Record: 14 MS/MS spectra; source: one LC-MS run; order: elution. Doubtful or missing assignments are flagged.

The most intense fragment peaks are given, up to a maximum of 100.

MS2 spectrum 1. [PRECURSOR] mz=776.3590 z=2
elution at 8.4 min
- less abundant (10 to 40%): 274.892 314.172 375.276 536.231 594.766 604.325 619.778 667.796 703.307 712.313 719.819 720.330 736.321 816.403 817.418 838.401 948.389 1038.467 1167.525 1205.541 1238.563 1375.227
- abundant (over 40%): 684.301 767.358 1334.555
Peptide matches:
#1 LAEAEAEPDKEEAK plus a sodium ion in place of a proton (+21.982 Da), site not determined (confidence 90%)
Annotated peaks:
314.172 b3
536.231 b5
594.766 b11-NH3++
604.325 y5
619.778 y11++
667.796 b12++
684.301 y12++
703.307 b13++
719.819 y13++
736.321 b7
767.358 precursor-H2O++
816.403 y7
948.389 b9
1167.525 y10
1205.541 b11
1238.563 y11
1334.555 b12

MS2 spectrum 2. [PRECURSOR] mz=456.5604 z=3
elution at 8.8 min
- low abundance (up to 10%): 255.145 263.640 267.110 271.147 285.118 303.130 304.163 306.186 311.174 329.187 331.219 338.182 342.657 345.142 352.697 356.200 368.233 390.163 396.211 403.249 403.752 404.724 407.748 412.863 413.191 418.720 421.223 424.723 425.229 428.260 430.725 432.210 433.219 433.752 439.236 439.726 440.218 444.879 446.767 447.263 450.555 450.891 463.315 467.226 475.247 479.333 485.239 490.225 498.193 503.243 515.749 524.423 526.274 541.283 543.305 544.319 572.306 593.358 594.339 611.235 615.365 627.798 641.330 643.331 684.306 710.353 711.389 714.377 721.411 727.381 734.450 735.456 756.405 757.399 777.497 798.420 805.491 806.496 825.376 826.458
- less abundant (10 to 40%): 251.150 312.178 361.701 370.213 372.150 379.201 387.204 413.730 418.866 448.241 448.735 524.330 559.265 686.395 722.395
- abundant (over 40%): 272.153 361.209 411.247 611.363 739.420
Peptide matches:
#1 LHSTGDVDPDRR (confidence 99%)
Annotated peaks:
251.150 b2
263.640 y4-NH3++
272.153 y4++
331.219 y2
338.182 b3
379.201 y6++
413.191 b8++
418.866 y11+++
421.223 b4-H2O
439.236 b4
450.555 precursor-H2O+++
450.891 precursor-NH3+++
515.749 y9++
526.274 y4-NH3
543.305 y4
559.265 y10++
627.798 y11++
710.353 b7
757.399 y6
825.376 b8

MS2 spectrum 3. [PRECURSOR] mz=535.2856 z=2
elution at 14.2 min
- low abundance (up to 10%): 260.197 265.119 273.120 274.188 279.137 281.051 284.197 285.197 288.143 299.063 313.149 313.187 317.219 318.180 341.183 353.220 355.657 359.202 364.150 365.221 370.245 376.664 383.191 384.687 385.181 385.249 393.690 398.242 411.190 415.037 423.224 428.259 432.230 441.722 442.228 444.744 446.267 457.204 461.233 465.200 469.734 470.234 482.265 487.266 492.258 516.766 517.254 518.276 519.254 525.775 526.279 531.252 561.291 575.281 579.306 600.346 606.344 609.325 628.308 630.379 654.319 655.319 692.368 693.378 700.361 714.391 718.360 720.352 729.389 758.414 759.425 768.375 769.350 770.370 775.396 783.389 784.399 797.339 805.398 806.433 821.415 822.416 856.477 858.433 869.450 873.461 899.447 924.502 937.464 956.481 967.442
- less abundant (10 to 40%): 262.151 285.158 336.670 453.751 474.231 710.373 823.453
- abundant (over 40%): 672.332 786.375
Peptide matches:
#1 LGINPTPDSR (confidence 99%)
Annotated peaks:
262.151 y2
279.137 y5-H2O++
284.197 b3
285.158 internal-GIN
288.143 y5++
313.149 internal-NPT
336.670 y6++
370.245 a4
384.687 y7-H2O++
385.181 y7-NH3++
393.690 y7++
398.242 b4
411.190 internal-PTPD
441.722 y8-NH3++
457.204 y4-NH3
469.734 y9-H2O++
470.234 y9-NH3++
474.231 y4
526.279 precursor-H2O++
575.281 y5
654.319 y6-H2O
672.332 y6
769.350 y7-NH3
786.375 y7
956.481 y9

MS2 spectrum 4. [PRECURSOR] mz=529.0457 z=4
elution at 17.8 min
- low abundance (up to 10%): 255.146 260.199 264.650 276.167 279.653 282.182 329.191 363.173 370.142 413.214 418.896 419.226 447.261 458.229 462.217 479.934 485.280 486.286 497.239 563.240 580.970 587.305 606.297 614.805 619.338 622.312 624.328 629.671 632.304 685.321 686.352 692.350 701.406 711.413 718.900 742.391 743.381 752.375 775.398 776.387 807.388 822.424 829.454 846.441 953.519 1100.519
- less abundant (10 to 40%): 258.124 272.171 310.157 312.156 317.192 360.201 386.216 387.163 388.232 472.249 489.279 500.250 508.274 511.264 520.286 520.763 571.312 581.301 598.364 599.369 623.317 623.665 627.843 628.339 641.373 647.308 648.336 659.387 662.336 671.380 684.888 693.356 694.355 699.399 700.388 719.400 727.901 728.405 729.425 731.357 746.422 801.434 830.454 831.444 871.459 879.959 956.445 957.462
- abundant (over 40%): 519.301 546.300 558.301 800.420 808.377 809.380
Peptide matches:
#1 IIKPGSDAEKSQLSLGTAAAR (confidence 99%)
Annotated peaks:
264.650 y6-H2O++
317.192 y3
388.232 y4
418.896 b12+++
472.249 y5-NH3
485.280 y10-H2O++
489.279 y5
520.286 b10++
546.300 y6
627.843 b12++
628.339 b12++ isotope
629.671 y19+++
641.373 y7-H2O
659.387 y7
711.413 b7
718.900 b14-H2O++
719.400 b14-H2O++ isotope
727.901 b14++
728.405 y8-H2O
746.422 y8
822.424 y17-H2O++
879.959 y18++

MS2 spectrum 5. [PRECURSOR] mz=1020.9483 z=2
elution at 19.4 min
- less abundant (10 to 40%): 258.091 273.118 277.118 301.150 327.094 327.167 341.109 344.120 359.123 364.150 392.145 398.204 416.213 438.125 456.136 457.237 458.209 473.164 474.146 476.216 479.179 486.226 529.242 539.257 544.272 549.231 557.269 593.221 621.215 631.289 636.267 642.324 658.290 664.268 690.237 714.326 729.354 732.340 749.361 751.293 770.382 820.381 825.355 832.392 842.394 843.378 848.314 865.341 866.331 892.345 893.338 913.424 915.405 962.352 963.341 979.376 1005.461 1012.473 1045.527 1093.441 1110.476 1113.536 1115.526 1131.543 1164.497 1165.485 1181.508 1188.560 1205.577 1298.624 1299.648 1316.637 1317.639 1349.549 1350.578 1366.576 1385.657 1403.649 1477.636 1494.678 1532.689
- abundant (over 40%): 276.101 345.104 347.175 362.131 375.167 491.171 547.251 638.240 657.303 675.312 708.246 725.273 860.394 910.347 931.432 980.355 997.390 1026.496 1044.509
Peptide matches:
#1 MSGVTAQGQALSGQSFEDNN (confidence 95%)
Annotated peaks:
258.091 b3-H2O
273.118 internal-SGQ
276.101 b3
277.118 internal-FE
301.150 internal-TAQ
344.120 y3-H2O
345.104 y3-NH3
347.175 a4
362.131 y3
364.150 internal-SFE
375.167 b4
392.145 internal-FED
458.209 b5-H2O
473.164 y4-H2O
474.146 y4-NH3
476.216 b5
479.179 internal-SFED
491.171 y4
529.242 b6-H2O
547.251 b6
621.215 y5-NH3
638.240 y5
657.303 b7-H2O
658.290 b7-NH3
675.312 b7
708.246 y6-NH3
714.326 b8-H2O
725.273 y6
732.340 b8
832.392 a9
842.394 b9-H2O
843.378 b9-NH3
860.394 b9
892.345 y8-H2O
893.338 y8-NH3
910.347 y8
913.424 b10-H2O
931.432 b10
979.376 y9-H2O
980.355 y9-NH3
997.390 y9
1026.496 b11-H2O
1044.509 b11
1093.441 y10-NH3
1110.476 y10
1113.536 b12-H2O
1131.543 b12
1164.497 y11-NH3
1181.508 y11
1188.560 b13
1298.624 b14-H2O
1316.637 b14
1317.639 b14 isotope
1349.549 y13-NH3
1366.576 y13
1385.657 b15-H2O
1403.649 b15
1477.636 y14-NH3
1532.689 b16-H2O

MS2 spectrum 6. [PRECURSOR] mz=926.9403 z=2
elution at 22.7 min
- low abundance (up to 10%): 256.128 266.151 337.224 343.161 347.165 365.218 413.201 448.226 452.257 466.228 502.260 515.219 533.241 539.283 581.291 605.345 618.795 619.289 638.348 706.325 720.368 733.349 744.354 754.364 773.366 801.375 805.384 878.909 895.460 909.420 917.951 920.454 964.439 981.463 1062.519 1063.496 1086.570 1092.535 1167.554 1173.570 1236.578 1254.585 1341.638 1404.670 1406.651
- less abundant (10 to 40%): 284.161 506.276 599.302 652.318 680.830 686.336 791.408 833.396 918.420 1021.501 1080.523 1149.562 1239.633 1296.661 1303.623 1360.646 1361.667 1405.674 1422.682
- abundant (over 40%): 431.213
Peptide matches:
#1 QFKM(+15.99)EMGLVSSPAPVSE (confidence 50%)
#2 QFKMEM(+15.99)GLVSSPAPVSE (confidence 40%)
Annotated peaks (top candidate):
256.128 internal-SPA
266.151 internal-PAP
284.161 internal-PVS
343.161 internal-SSPA
365.218 internal-PAPV
413.201 y4-H2O
431.213 y4
581.291 y6-H2O
599.302 y6
618.795 b11-H2O++
619.289 b11-NH3++
686.336 y7
773.366 y8
917.951 precursor-H2O++
918.420 precursor-NH3++
964.439 b8-NH3
981.463 b8
1062.519 b9-H2O
1063.496 b9-NH3
1080.523 b9
1167.554 b10
1173.570 y12
1236.578 b11-H2O
1254.585 b11
1404.670 b13-H2O
1422.682 b13

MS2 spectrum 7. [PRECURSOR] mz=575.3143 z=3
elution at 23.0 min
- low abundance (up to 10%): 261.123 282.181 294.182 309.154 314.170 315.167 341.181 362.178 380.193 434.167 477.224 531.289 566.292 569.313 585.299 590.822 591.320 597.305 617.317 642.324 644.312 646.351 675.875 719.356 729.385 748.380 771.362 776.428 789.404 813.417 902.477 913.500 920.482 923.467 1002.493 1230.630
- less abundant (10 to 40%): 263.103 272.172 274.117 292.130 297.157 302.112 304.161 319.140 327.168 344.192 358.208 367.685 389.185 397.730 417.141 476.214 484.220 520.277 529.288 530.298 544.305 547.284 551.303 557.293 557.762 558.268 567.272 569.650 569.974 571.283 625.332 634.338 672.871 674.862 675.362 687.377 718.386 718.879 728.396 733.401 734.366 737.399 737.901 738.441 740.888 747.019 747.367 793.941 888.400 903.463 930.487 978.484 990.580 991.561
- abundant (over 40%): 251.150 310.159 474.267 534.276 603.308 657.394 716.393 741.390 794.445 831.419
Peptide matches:
#1 HLEK(+226.08)PVHISVNPK (confidence 90%)
Annotated peaks:
251.150 b2
341.181 y3-NH3
358.208 y3
362.178 b3-H2O
367.685 b4++
380.193 b3
397.730 y7++
534.276 b7++
544.305 y5
551.303 internal-K(+226.08)PV
569.313 precursor-H2O+++
590.822 b8++
591.320 b8++ isotope
597.305 internal-LEK(+226.08)
625.332 b9-H2O++
634.338 b9++
657.394 y6
672.871 y10++
674.862 b10-H2O++
675.362 b10-NH3++
728.396 y11-H2O++
734.366 b4
737.399 y11++
737.901 y11++ isotope
740.888 b11++
741.390 b11++ isotope
793.941 y12++
794.445 y7
813.417 b5-H2O
831.419 b5
930.487 b6
990.580 y9

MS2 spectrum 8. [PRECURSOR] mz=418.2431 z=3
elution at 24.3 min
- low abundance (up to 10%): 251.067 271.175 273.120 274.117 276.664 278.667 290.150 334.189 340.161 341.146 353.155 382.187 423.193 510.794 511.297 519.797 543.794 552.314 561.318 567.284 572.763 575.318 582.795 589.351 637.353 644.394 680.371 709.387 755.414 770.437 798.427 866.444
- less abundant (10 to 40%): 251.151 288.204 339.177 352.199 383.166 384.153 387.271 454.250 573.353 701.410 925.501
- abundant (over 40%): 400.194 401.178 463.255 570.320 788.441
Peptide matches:
#1 ITIHSGAWVLR (confidence 99%)
Annotated peaks:
251.151 internal-IH
271.175 y2-NH3
276.664 b5++
278.667 y4-NH3++
288.204 y2
334.189 internal-TIH-H2O
352.199 internal-TIH
353.155 internal-HSGA
387.271 y3
454.250 y8-H2O++
463.255 y8++
510.794 y9-H2O++
511.297 y9-H2O++ isotope
519.797 y9++
552.314 b5
561.318 y10-H2O++
570.320 y10++
573.353 y4
644.394 y5
680.371 b7
701.410 y6
770.437 y7-H2O
788.441 y7
925.501 y8

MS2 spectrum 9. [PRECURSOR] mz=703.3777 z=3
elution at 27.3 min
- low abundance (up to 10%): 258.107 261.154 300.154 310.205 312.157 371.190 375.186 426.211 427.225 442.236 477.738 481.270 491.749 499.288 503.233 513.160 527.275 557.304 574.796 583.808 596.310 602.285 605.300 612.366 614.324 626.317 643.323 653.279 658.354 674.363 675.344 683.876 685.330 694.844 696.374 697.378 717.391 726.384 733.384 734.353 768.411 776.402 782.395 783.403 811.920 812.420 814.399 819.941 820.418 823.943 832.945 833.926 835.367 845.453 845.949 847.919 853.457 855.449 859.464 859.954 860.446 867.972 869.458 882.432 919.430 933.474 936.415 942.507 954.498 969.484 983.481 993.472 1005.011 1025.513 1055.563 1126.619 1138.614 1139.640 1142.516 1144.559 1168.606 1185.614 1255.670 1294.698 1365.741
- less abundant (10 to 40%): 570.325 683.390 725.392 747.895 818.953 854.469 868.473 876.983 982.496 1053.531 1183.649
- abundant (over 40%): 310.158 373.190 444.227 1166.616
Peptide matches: no confident match

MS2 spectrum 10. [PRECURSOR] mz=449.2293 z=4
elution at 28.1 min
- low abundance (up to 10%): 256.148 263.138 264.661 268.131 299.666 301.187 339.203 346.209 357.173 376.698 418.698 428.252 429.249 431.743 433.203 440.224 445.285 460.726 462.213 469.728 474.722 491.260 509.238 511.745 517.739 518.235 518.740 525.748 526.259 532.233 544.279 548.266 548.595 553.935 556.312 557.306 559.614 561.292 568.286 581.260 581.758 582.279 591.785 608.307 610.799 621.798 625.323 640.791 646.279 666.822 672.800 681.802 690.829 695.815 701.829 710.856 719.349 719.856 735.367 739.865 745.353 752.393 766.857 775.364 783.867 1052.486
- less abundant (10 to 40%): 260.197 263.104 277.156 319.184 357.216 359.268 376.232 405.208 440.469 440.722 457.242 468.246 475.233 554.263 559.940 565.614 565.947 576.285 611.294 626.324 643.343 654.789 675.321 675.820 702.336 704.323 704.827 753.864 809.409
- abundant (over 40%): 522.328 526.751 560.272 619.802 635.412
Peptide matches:
#1 VKEAQSVNEGDVLVVLG + a calcium ion in place of two protons (+37.947 Da) (site open) (confidence 40%)
#2 another sequence or form (confidence 60%)
Annotated peaks:
339.203 b3-H2O
357.216 b3
428.252 b4
556.312 b5
625.323 b6-H2O
626.324 b6-NH3
643.343 b6
695.815 b13-NH3++
704.323 b13++
704.827 b13++ isotope
745.353 b14-NH3++
752.393 y7
753.864 b14++
809.409 y8
1052.486 y10

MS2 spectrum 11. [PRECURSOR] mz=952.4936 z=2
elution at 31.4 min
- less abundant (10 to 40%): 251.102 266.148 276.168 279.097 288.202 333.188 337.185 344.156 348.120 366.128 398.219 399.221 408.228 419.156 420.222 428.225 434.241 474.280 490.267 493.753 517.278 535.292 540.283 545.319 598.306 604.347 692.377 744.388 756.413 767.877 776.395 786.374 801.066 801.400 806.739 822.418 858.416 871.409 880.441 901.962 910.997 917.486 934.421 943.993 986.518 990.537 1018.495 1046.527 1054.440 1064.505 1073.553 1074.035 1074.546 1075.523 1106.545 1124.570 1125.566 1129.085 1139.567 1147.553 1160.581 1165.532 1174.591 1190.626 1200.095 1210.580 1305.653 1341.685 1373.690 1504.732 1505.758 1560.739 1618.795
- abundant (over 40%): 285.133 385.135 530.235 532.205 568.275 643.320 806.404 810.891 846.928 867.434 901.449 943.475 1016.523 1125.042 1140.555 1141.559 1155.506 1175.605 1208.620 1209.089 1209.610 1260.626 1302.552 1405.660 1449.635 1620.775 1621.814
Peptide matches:
#1 AVISKDDEK(+226.08)FAWLR (confidence 90%)
Annotated peaks:
288.202 y2
474.280 y3
545.319 y4
692.377 y5
810.891 y11++
858.416 b8
867.434 y12++
943.475 precursor-H2O++
1175.605 y7
1405.660 y9
1620.775 y11

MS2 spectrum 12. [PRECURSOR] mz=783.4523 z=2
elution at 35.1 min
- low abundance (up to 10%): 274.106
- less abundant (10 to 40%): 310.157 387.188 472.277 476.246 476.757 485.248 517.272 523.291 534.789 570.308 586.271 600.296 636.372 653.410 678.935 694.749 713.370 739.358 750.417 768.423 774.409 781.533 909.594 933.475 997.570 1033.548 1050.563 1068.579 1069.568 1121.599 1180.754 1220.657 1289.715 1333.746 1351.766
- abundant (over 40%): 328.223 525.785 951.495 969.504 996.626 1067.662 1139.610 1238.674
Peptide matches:
#1 QILGQLDGGSVAVLPV (confidence 90%)
Annotated peaks:
328.223 y3
523.291 b5-NH3
636.372 b6-NH3
653.410 b6
750.417 b7-H2O
768.423 b7
951.495 b10-H2O
969.504 b10
1050.563 b11-H2O
1068.579 b11
1121.599 b12-H2O
1139.610 b12
1220.657 b13-H2O
1238.674 b13
1333.746 b14-H2O
1351.766 b14

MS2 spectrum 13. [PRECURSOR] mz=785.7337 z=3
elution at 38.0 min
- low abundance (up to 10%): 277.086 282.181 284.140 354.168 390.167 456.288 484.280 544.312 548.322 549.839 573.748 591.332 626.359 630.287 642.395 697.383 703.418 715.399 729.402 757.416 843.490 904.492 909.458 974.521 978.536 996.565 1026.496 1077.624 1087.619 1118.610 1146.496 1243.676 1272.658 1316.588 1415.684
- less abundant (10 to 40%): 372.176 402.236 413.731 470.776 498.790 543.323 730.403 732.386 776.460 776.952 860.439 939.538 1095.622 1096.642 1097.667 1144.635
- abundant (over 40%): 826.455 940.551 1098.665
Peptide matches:
#1 EM(+15.99)LPLC(+57.02)EAEGIGVIPWSPLAR at M+1 (confidence 99%)
Annotated peaks:
277.086 b2
282.181 internal-PLA
390.167 b3
413.731 y7++
456.288 y4
543.323 y5
548.322 y10++
729.402 y6
730.403 y6 isotope
826.455 y7
939.538 y8
974.521 y18-NH3++
1077.624 y10-H2O
1095.622 y10
1146.496 b10
1316.588 b12

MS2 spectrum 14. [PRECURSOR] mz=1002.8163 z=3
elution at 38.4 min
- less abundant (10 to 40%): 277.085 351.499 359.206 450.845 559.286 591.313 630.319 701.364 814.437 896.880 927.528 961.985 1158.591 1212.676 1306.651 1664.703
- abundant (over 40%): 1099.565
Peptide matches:
#1 EM(+15.99)PEVDHFLGTSAYAQIGDLLAAEASPR at M+2 (confidence 85%)
#2 another sequence or form (confidence 15%)
Annotated peaks:
277.085 b2
359.206 y3
559.286 y5
630.319 y6
701.364 y7
814.437 y8
896.880 b16++
927.528 y9
1099.565 y11
1212.676 y12
1664.703 b15

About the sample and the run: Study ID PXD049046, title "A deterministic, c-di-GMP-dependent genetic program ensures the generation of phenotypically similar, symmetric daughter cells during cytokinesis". Source organism: Myxococcus xanthus. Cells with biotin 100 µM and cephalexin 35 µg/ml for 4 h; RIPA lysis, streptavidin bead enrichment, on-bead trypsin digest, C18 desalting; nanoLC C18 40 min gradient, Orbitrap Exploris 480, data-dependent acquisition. Proteolysis was carried out with trypsin. Spectra from Orbitrap Exploris 480, fragmentation method HCD.